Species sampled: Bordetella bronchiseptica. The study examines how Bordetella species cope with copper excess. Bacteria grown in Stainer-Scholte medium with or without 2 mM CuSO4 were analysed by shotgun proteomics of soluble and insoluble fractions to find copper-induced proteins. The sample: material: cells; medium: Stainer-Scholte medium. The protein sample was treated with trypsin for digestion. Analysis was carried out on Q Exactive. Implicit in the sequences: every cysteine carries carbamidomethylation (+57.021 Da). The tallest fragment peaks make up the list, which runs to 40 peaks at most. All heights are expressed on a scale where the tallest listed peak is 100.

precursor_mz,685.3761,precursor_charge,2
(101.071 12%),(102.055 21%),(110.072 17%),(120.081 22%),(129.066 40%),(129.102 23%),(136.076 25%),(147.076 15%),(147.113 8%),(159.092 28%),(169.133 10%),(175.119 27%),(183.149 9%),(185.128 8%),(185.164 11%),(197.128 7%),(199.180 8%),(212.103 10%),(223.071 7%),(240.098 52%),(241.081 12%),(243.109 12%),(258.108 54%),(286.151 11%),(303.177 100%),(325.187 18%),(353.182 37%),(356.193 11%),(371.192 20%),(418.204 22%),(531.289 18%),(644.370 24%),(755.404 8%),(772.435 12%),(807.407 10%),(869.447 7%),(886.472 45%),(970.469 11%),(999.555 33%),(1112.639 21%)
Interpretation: EQLLNQLIDQR (0.99)
Modifications: none
Monoisotopic mass: 1368.7361 Da
Cleavages seen: 9 of 10
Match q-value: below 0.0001
Source protein: Periplasmic chaperone PpiD (L490_2826, A0ABR4RAZ9)
Protein's organism: Bordetella bronchiseptica
Precursor neutral mass: 1368.738 Da
Peaks accounted for: 303.177 = y2; 258.108 = b2; 240.098 = b2-H2O; 886.472 = y7; 353.182 = b3-H2O; 999.555 = y8; 175.119 = y1; 644.370 = y5; 418.204 = y3; 1112.639 = y9; 102.055 = a1; 371.192 = b3; 531.289 = y4; 241.081 = b2-NH3; 101.071 = imm(Q); 772.435 = y6; 243.109 = int NQ; 356.193 = int LNQ; 286.151 = y2-NH3; 755.404 = y6-NH3; 869.447 = y7-NH3